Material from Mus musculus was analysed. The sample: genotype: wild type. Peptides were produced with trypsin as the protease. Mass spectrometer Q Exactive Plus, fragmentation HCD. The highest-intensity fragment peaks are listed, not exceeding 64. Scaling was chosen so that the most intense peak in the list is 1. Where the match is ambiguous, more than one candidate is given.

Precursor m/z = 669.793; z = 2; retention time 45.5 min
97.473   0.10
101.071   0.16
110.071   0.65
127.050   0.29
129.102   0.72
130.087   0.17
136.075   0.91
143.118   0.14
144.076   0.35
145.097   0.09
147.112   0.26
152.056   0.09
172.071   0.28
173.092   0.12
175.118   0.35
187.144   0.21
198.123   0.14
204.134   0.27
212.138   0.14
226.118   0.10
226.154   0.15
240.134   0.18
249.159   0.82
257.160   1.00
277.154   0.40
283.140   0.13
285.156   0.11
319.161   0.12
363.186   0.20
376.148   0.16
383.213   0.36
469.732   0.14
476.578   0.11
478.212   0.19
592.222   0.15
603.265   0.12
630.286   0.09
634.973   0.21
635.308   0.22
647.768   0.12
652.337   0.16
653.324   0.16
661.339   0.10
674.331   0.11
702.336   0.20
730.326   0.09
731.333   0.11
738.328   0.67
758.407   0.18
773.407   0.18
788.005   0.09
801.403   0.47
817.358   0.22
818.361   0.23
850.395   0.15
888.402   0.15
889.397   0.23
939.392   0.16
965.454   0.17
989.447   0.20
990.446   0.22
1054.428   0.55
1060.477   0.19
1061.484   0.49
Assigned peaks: y1 (147.112), y3 (363.186), y4 (478.212), y6 (738.328), y9 (1054.428), b1 (172.071), b2 (285.156), y1-H2O (129.102), y1-NH3 (130.087), a1 (144.076), a2 (257.160), int(PYD) (376.148), int(PYDTD) (592.222), immonium Y (136.075)
Likeliest peptide: (+57.02)-NIDSNPYDTDK
Certainty: fairly high
Competing matches: -
PTMs: carbamidomethylation on the N-terminus; Formula: C55H83N15O24; Matched intensity: 36%; From protein: Vesicle-fusing ATPase (Nsf, P46460); Protein positions: 106-116; Observed mass: 1337.571 Da